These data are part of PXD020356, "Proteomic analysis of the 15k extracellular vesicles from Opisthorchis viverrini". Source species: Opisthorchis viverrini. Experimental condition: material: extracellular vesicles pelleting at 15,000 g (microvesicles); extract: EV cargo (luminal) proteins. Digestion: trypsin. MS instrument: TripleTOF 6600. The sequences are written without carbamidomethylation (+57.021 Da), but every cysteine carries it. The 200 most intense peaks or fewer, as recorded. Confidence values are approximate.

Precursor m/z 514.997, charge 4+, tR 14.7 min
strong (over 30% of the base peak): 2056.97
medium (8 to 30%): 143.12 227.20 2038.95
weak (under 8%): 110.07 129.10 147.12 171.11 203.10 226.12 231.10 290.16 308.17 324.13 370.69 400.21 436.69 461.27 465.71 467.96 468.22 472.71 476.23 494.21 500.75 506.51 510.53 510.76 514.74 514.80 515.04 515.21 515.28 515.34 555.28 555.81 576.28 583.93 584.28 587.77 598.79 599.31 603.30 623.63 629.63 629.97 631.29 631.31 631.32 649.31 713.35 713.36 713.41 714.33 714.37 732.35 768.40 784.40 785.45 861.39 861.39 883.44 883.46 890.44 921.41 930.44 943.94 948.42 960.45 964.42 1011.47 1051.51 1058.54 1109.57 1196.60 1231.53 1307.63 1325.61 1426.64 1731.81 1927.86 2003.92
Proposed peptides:
1) GLHGEHTESPEGIHDISNK (prob. 99%)
Explained intensity: 55%; Bond coverage: 10 of 18; Precursor neutral mass: 2055.959 Da; Order taken from the database: G1-L2, G4-H6, P10-E11, H14-D15, I16-K19
Peak identities:
2056.97: parent
143.12: a2
1231.53: b12
713.36: y6
129.10: y1-H2O
943.94: y17²⁺
883.46: y8
308.17: b3
861.39: b8
598.79: y11²⁺
290.16: b3-H2O
629.63: y17³⁺
1325.61: y12
732.35: b7
631.29: b6
461.27: y4
476.23: y13³⁺
603.30: a6
1307.63: y12-H2O
110.07: imm(H)
583.93: y16³⁺
555.28: y10²⁺
1731.81: y16-H2O
324.13: internal HGE
948.42: b9
587.77: b11²⁺
714.33: b7-H2O
171.11: b2
465.71: b9-H2O²⁺
1109.57: y10
714.37: y6 M+1
1196.60: y11